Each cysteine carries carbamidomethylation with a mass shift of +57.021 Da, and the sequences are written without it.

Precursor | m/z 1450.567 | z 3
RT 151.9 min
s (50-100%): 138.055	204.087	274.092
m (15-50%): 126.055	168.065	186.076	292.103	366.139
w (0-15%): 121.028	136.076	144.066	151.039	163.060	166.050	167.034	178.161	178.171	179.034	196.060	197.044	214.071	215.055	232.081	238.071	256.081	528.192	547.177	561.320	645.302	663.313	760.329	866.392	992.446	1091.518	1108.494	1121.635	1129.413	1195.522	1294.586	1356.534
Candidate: no peptide assigned
Observed mass: 4348.679 Da

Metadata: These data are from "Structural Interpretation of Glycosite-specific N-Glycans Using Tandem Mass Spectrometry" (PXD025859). Conditions of this sample: organism: Mus musculus; material: brain; treatment: untreated; extract: C18 desalting, MAX then HILIC glycopeptide enrichment. Proteolysis: trypsin. Fragmentation: HCD; instrument: Orbitrap Fusion Lumos.